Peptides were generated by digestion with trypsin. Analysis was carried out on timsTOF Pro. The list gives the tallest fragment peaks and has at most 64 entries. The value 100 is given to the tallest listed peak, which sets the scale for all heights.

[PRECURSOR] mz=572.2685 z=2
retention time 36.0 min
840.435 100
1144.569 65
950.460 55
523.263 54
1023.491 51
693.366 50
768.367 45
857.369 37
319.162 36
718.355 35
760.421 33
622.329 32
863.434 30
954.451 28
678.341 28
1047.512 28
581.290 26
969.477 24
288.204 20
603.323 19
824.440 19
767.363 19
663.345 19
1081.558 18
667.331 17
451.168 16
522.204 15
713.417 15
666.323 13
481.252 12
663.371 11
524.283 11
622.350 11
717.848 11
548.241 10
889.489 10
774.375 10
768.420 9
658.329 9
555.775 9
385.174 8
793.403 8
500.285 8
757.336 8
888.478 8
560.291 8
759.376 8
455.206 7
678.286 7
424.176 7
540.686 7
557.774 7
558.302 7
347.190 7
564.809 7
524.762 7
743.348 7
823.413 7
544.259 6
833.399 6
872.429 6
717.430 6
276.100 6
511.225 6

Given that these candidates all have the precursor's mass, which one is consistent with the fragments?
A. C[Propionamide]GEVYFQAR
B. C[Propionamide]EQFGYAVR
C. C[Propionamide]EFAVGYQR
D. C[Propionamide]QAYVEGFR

Option C, C[Propionamide]EFAVGYQR. How many b and y ions does each candidate match? 1 for A, 2 for B, 9 for C and 1 for D.

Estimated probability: 99%
Peaks accounted for: a2 = 276.10; y6^2 = 347.19; b3 = 451.17; b4 = 522.20; y4 = 523.26; y5 = 622.33; b6 = 678.29; y6 = 693.37; y7-NH3 = 823.41; y7 = 840.44; y8 = 969.48